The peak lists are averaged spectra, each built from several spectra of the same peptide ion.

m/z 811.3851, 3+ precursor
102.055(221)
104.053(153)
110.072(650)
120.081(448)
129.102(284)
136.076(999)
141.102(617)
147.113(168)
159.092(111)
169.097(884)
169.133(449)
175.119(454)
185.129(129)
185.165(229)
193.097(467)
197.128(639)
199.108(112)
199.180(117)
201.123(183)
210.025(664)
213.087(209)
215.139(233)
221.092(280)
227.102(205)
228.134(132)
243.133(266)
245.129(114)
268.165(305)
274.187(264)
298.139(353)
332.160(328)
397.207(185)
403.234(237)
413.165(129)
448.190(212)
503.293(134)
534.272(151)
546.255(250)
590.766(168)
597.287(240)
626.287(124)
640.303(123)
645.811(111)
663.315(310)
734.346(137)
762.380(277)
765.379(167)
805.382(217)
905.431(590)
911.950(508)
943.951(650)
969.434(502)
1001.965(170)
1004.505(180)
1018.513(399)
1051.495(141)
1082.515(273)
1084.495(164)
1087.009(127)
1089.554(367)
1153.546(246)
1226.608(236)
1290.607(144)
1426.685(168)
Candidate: VPAYDPEAVAEHAIGM(+15.99)MMTLNR 70%; alternatively VPAYDPEAVAEHAIGMM(+15.99)MTLNR 10%; alternatively VPAYDPEAVAEHAIGMMM(+15.99)TLNR 10%
The site of the modification is ambiguous.
Protein: D-lactate dehydrogenase (ldhA, P52643); Protein positions: 97-118; Species: Escherichia coli
Fragment annotation for the leading candidate: 136.076 -> Y immonium; 110.072 -> H immonium; 943.951 -> y17++; 197.128 -> b2+; 905.431 -> y8-CH4SO+; 911.950 -> y17-CH4SO++; 969.434 -> y8+; 175.119 -> y1+; 169.133 -> a2+; 1018.513 -> y9-CH4SO+; 1089.554 -> y10-CH4SO+; 298.139 -> internal-PEA; 332.160 -> internal-PAY; 268.165 -> b3+; 1082.515 -> y9+; 546.255 -> b5+; 1153.546 -> y10+; 597.287 -> internal-PEAVAE; 1226.608 -> y11-CH4SO+; 102.055 -> E immonium; 805.382 -> precursor-H2O+++; 448.190 -> y7-NH3++; 397.207 -> internal-PEAV; 1426.685 -> y13-CH4SO+; 765.379 -> y6+; 104.053 -> M immonium; 1290.607 -> y11+; 503.293 -> y4+; 413.165 -> internal-DPEA; 640.303 -> b12++; 645.811 -> y11++

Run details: organism=Escherichia coli. Fragmentation method: HCD.